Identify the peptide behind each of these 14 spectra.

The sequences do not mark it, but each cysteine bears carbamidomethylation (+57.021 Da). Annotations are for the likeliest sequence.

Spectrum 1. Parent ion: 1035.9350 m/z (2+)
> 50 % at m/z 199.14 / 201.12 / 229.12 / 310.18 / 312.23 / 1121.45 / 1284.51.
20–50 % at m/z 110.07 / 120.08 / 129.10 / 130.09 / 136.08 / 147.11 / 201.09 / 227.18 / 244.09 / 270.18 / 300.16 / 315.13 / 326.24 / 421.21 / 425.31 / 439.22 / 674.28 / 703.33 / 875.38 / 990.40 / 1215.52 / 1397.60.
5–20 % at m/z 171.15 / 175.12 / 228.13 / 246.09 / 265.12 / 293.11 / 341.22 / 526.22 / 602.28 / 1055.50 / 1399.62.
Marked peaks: [(147.11, "y1"), (310.18, "y2"), (439.22, "y3"), (602.28, "y4"), (703.33, "y5"), (875.38, "y7"), (990.40, "y8"), (1121.45, "y9"), (1284.51, "y10"), (1397.60, "y11"), (229.12, "b2"), (300.16, "b3"), (674.28, "b6"), (129.10, "y1-H2O"), (130.09, "y1-NH3"), (421.21, "y3-H2O"), (526.22, "b5-NH3"), (201.12, "a2"), (201.09, "AE internal"), (244.09, "EN internal"), (246.09, "NM internal"), (265.12, "TY internal"), (293.11, "YE internal"), (315.13, "AEN internal"), (136.08, "imm. Y")]
Peptide candidates: {"DIAENMLYMDGDTYEYK": "99%"}
Precursor mass error: -2.1 ppm
Cleavages seen: 12 of 16
Organism: Spodoptera frugiperda
Stretches of unproven order: D1-I2, E4-M6, G11-D12

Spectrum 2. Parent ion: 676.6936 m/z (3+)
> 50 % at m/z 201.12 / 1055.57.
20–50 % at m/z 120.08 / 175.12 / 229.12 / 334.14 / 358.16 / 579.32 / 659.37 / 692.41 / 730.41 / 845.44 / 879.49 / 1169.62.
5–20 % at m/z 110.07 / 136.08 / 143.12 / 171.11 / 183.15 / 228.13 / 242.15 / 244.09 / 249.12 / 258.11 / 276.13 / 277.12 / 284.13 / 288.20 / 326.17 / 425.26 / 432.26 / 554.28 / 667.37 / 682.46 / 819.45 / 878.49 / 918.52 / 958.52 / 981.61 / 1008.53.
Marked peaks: [(175.12, "y1"), (288.20, "y2"), (425.26, "y3"), (659.37, "y5"), (730.41, "y6"), (845.44, "y7"), (958.52, "y8"), (1055.57, "y9"), (1169.62, "y10"), (229.12, "b2"), (358.16, "b3"), (201.12, "a2"), (143.12, "GL-CO internal"), (171.11, "GL internal"), (228.13, "LN internal"), (242.15, "AGL internal"), (249.12, "EF-CO internal"), (276.13, "FAG internal"), (277.12, "EF internal"), (326.17, "PLD internal"), (110.07, "imm. H"), (120.08, "imm. F")]
Peptide candidates: {"DLEFAGLLNPLDAPHHLR": "99%"}
Precursor mass error: +0.1 ppm
Cleavages seen: 11 of 17
Stretches of unproven order: D1-L2, F4-L8, P14-H15

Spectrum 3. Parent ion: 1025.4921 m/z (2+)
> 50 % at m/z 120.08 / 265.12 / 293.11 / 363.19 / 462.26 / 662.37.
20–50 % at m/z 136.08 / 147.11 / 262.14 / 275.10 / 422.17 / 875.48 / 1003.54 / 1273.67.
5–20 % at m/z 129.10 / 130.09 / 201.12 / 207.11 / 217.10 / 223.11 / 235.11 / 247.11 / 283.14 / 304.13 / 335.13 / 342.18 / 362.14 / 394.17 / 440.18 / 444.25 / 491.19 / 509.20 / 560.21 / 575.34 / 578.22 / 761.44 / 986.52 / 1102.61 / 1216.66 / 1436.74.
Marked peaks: [(147.11, "y1"), (262.14, "y2"), (363.19, "y3"), (462.26, "y4"), (575.34, "y5"), (662.37, "y6"), (761.44, "y7"), (875.48, "y8"), (1003.54, "y9"), (1102.61, "y10"), (1216.66, "y11"), (1273.67, "y12"), (1436.74, "y13"), (293.11, "b2"), (440.18, "b3"), (129.10, "y1-H2O"), (130.09, "y1-NH3"), (444.25, "y4-H2O"), (986.52, "y9-NH3"), (275.10, "b2-H2O"), (422.17, "b3-H2O"), (509.20, "b4-H2O"), (265.12, "a2"), (201.12, "SI internal"), (207.11, "FS-CO internal"), (217.10, "FS-H2O internal"), (235.11, "FS internal"), (342.18, "NVQ internal"), (120.08, "imm. F"), (136.08, "imm. Y")]
Peptide candidates: {"EYFSSYGNVQNVSIVTDK": "99%"}
Precursor mass error: +0.3 ppm
Cleavages seen: 15 of 17
Stretches of unproven order: E1-Y2

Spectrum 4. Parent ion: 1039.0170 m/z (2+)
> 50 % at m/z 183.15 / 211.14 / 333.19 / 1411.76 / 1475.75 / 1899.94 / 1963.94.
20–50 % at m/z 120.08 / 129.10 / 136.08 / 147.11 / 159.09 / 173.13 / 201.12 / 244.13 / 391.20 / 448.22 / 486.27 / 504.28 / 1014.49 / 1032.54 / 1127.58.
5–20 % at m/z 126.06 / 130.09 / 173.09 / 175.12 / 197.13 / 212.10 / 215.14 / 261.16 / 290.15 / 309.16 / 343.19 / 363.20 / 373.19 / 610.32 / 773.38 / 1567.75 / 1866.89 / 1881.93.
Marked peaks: [(147.11, "y1"), (333.19, "y2"), (448.22, "y3"), (1866.89, "y15"), (1963.94, "y16"), (211.14, "b2"), (610.32, "b6"), (1127.58, "b10"), (129.10, "y1-H2O"), (130.09, "y1-NH3"), (773.38, "y6-CH4SO"), (1899.94, "y16-CH4SO"), (183.15, "a2"), (197.13, "TL-H2O internal"), (212.10, "PN internal"), (215.14, "TL internal"), (309.16, "PPN internal"), (120.08, "imm. F"), (159.09, "imm. W")]
Peptide candidates: {"IPPNSTLQFEIEM[+15.9949]IDWK": "90%"}
Precursor mass error: -2.1 ppm
Cleavages seen: 7 of 16
Organism: Spodoptera frugiperda
Stretches of unproven order: P3-T6, L7-E10, I11-I14

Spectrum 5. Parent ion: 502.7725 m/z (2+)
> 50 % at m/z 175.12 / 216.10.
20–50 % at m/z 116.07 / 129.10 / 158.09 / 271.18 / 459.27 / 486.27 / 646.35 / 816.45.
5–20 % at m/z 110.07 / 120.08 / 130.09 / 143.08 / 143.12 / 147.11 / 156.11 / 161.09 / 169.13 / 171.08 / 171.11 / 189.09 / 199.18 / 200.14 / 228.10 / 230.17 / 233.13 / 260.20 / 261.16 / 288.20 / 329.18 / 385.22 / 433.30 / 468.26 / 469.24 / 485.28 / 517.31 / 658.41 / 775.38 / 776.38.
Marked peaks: [(175.12, "y1"), (288.20, "y2"), (517.31, "y4"), (646.35, "y5"), (816.45, "y7"), (189.09, "b2"), (158.09, "y1-NH3"), (271.18, "y2-NH3"), (171.08, "b2-H2O"), (228.10, "b3-H2O"), (161.09, "a2"), (143.12, "GL-CO internal"), (171.11, "GL internal")]
Peptide candidates: {"STGLEQTIR": "99%"}
Precursor mass error: +0.6 ppm
Cleavages seen: 5 of 8
Stretches of unproven order: S1-T2, G3-L4, Q6-T7

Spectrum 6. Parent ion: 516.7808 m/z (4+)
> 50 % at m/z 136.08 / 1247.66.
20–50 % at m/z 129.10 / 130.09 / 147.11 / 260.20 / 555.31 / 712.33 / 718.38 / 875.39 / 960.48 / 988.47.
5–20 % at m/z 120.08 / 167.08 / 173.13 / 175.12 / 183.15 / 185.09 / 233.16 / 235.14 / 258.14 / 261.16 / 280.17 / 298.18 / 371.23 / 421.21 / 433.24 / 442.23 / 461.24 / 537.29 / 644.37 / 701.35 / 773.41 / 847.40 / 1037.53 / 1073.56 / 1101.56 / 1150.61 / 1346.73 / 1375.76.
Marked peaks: [(147.11, "y1"), (260.20, "y2"), (1037.53, "y8"), (1150.61, "y9"), (1247.66, "y10"), (1346.73, "y11"), (258.14, "b2"), (442.23, "b4"), (555.31, "b5"), (718.38, "b6"), (129.10, "y1-H2O"), (130.09, "y1-NH3"), (701.35, "b6-NH3"), (167.08, "PS-H2O internal"), (185.09, "PS internal"), (280.17, "PSL-H2O internal"), (298.18, "PSL internal"), (461.24, "PSLY internal"), (712.33, "PIDRDD internal"), (136.08, "imm. Y")]
Peptide candidates: {"KEPSLYVPIDRDDYLLK": "99%"}
Precursor mass error: +0.1 ppm
Cleavages seen: 9 of 16
Stretches of unproven order: K1-E2, P3-S4, D10-L15

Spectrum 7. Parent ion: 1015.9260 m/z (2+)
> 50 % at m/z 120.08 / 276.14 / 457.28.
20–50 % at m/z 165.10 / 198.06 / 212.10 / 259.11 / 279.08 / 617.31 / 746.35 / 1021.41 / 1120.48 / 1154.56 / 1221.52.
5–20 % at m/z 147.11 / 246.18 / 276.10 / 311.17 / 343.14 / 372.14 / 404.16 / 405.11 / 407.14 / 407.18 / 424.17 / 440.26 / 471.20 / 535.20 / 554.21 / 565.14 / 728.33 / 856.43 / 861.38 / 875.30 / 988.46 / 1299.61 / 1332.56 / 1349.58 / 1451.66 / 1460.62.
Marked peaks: [(147.11, "y1"), (246.18, "y2"), (457.28, "y4"), (617.31, "y5"), (746.35, "y6"), (861.38, "y7"), (1021.41, "y8"), (1120.48, "y9"), (1221.52, "y10"), (1349.58, "y11"), (276.14, "b2"), (407.18, "b3"), (554.21, "b4"), (728.33, "y6-H2O"), (1332.56, "y11-NH3"), (1460.62, "y12-NH3"), (259.11, "b2-NH3"), (212.10, "PN internal"), (276.10, "M[+15.9949]Q internal"), (279.08, "MM[+15.9949] internal"), (311.17, "PNV internal"), (372.14, "CPN internal"), (404.16, "M[+15.9949]QQ internal"), (405.11, "CDE internal"), (471.20, "CPNV internal"), (535.20, "QMM[+15.9949]Q internal"), (565.14, "CDEC internal"), (120.08, "imm. F")]
Peptide candidates: {"FQMM[+15.9949]QQTVCDECPNVK": "95%"}
Precursor mass error: +0.4 ppm
Cleavages seen: 13 of 15
Stretches of unproven order: F1-Q2, P13-N14

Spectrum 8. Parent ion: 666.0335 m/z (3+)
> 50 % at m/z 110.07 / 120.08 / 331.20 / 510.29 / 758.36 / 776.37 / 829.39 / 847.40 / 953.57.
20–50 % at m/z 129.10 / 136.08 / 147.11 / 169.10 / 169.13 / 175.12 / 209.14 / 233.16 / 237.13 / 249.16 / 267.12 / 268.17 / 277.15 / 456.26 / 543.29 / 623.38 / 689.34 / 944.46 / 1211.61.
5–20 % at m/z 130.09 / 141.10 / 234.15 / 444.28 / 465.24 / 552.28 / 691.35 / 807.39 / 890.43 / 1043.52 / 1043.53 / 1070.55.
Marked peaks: [(147.11, "y1"), (234.15, "y2"), (444.28, "y4"), (953.57, "y9"), (237.13, "b2"), (465.24, "b4"), (552.28, "b5"), (689.34, "b6"), (776.37, "b7"), (847.40, "b8"), (944.46, "b9"), (1043.52, "b10"), (1211.61, "b12"), (129.10, "y1-H2O"), (130.09, "y1-NH3"), (758.36, "b7-H2O"), (829.39, "b8-H2O"), (209.14, "a2"), (141.10, "AP-CO internal"), (169.10, "AP internal"), (268.17, "APV internal"), (510.29, "PAVLE internal"), (623.38, "PAVLEI internal"), (110.07, "imm. H")]
Peptide candidates: {"HVIDSHSAPVPAVLEIPSK": "99%"}
Precursor mass error: -0.1 ppm
Cleavages seen: 12 of 18
Organism: Spodoptera frugiperda
Stretches of unproven order: H1-V2, I3-D4, P11-A12, V13-E15, I16-P17

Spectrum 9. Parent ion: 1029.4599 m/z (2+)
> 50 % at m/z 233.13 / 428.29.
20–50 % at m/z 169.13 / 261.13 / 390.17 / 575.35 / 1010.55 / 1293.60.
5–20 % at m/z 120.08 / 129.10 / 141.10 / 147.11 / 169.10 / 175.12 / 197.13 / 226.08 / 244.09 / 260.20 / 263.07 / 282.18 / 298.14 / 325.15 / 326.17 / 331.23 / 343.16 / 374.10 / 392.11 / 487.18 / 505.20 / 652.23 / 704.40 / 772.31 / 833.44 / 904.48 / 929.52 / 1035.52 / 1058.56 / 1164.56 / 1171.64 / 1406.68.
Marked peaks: [(147.11, "y1"), (260.20, "y2"), (331.23, "y3"), (428.29, "y4"), (575.35, "y5"), (704.40, "y6"), (833.44, "y7"), (904.48, "y8"), (1035.52, "y9"), (1164.56, "y10"), (1293.60, "y11"), (1406.68, "y12"), (261.13, "b2"), (390.17, "b3"), (505.20, "b4"), (652.23, "b5"), (129.10, "y1-H2O"), (197.13, "b2-CH4SO"), (326.17, "b3-CH4SO"), (487.18, "b4-H2O"), (233.13, "a2"), (141.10, "PA-CO internal"), (169.10, "PA internal"), (263.07, "DM[+15.9949] internal"), (282.18, "PAL internal"), (374.10, "EDM[+15.9949]-H2O internal"), (392.11, "EDM[+15.9949] internal"), (120.08, "imm. F")]
Peptide candidates: {"M[+15.9949]LEDM[+15.9949]LEEMAEEFPALK": "99%"}
Precursor mass error: +0.5 ppm
Cleavages seen: 15 of 16
Stretches of unproven order: M1-L2

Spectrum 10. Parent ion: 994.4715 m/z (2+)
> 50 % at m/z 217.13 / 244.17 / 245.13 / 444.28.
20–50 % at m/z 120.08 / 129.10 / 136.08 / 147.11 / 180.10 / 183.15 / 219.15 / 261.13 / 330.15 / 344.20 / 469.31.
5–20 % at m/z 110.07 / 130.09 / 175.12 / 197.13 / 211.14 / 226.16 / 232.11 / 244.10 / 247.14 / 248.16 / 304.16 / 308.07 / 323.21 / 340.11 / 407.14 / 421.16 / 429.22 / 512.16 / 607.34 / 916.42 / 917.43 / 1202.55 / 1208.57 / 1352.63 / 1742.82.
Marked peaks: [(147.11, "y1"), (244.17, "y2"), (1208.57, "y10"), (261.13, "b2"), (421.16, "b3"), (129.10, "y1-H2O"), (130.09, "y1-NH3"), (226.16, "y2-H2O"), (197.13, "b2-CH4SO"), (407.14, "M[+15.9949]CV internal"), (120.08, "imm. F")]
Peptide candidates: {"IM[+15.9949]CVFLCDNSLFLDPK": "90%"}
Precursor mass error: +1.6 ppm
Cleavages seen: 5 of 15
Stretches of unproven order: I1-M2, V4-L6, C7-D14

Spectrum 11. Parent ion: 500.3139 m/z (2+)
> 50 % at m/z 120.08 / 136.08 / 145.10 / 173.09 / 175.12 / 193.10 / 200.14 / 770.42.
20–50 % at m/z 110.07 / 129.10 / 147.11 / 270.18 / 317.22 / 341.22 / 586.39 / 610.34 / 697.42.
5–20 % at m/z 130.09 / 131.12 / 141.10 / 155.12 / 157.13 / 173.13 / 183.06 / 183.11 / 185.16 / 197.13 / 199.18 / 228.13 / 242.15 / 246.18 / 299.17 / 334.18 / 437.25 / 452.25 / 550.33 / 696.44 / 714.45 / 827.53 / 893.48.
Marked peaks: [(147.11, "y1"), (246.18, "y2"), (317.22, "y3"), (586.39, "y6"), (714.45, "y7"), (827.53, "y8"), (173.09, "b2"), (129.10, "y1-H2O"), (130.09, "y1-NH3"), (697.42, "y7-NH3"), (145.10, "a2"), (299.17, "LQG internal"), (341.22, "GLVA internal")]
Peptide candidates: {"TALQGLVAVK": "99%"}
Precursor mass error: +0.8 ppm
Cleavages seen: 6 of 9
Stretches of unproven order: T1-A2, G5-V7

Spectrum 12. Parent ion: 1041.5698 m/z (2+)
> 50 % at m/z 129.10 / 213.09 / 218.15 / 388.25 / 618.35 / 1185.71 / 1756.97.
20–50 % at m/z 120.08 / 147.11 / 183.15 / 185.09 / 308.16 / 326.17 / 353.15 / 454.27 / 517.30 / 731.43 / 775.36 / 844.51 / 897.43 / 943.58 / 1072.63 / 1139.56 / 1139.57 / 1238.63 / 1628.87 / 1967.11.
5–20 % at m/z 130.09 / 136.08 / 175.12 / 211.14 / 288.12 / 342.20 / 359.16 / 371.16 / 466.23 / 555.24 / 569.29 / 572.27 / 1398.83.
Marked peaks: [(147.11, "y1"), (218.15, "y2"), (388.25, "y4"), (517.30, "y5"), (618.35, "y6"), (731.43, "y7"), (844.51, "y8"), (943.58, "y9"), (1072.63, "y10"), (1185.71, "y11"), (1398.83, "y13"), (1628.87, "y15"), (1756.97, "y16"), (1967.11, "y18"), (213.09, "b2"), (326.17, "b3"), (569.29, "b5"), (897.43, "b8"), (1139.56, "b10"), (1238.63, "b11"), (129.10, "y1-H2O"), (130.09, "y1-NH3"), (308.16, "b3-H2O"), (185.09, "a2"), (183.15, "PI-CO internal"), (211.14, "PI internal"), (288.12, "TEG internal"), (342.20, "VIE internal"), (359.16, "KDD internal")]
Peptide candidates: {"DPIKDDNVIEVLLTEGLAK": "99%"}
Precursor mass error: -0.3 ppm
Cleavages seen: 16 of 18
Stretches of unproven order: N7-V8, G16-L17

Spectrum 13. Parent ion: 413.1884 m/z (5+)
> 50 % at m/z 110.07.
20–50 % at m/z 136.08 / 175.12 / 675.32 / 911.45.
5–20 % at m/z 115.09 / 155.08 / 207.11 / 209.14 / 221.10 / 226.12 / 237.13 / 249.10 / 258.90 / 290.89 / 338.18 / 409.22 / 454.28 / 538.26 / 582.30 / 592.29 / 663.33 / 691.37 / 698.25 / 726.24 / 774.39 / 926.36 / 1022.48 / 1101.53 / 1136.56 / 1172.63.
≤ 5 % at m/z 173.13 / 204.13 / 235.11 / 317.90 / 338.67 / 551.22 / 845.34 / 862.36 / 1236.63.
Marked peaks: [(175.12, "y1"), (338.18, "y2"), (409.22, "y3"), (538.26, "y4"), (675.32, "y5"), (774.39, "y6"), (911.45, "y7"), (1136.56, "y9"), (726.24, "b6"), (926.36, "b8"), (1022.48, "y8-NH3"), (221.10, "b2-CH4SO"), (862.36, "b8-CH4SO"), (698.25, "a6"), (207.11, "AY-CO internal"), (209.14, "HV-CO internal"), (226.12, "PQ internal"), (235.11, "AY internal"), (237.13, "HV internal"), (110.07, "imm. H"), (136.08, "imm. Y")]
Peptide candidates: {"M[+15.9949]HCSGHVTPQHVHEAYR": "99%"}
Precursor mass error: -0.1 ppm
Cleavages seen: 9 of 16
Organism: Spodoptera frugiperda
Stretches of unproven order: M1-H6, V7-T8, P9-Q10

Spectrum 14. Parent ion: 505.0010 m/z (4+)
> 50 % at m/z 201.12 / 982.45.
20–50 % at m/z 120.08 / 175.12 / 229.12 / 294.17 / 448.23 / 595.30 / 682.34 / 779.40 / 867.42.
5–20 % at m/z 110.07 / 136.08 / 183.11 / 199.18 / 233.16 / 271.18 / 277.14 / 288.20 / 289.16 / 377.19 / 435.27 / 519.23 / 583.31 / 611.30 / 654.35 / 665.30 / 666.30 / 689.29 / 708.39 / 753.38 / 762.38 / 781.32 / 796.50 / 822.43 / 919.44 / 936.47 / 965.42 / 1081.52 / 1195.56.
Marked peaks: [(175.12, "y1"), (288.20, "y2"), (595.30, "y4"), (708.39, "y5"), (822.43, "y6"), (936.47, "y7"), (294.17, "b2"), (611.30, "b5"), (682.34, "b6"), (753.38, "b7"), (377.19, "b7²⁺"), (867.42, "b8"), (982.45, "b9"), (1081.52, "b10"), (1195.56, "b11"), (271.18, "y2-NH3"), (919.44, "y7-NH3"), (277.14, "b2-NH3"), (965.42, "b9-NH3"), (583.31, "a5"), (654.35, "a6"), (110.07, "imm. H"), (120.08, "imm. F"), (136.08, "imm. Y")]
Peptide candidates: {"HRPGYAANDVNNLFCLR": "99%"}
Precursor mass error: +0.0 ppm
Cleavages seen: 12 of 16
Stretches of unproven order: H1-R2, P3-Y5, F14-C15

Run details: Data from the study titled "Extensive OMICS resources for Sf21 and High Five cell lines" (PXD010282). Species listed for the study: Spodoptera frugiperda and Trichoplusia ni. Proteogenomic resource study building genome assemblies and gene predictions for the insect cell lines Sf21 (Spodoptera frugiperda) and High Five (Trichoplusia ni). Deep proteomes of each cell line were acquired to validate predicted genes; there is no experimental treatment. Enzyme: trypsin. These are deconvoluted peaks, so an ion of higher charge, the precursor included, can appear at its 1+ m/z.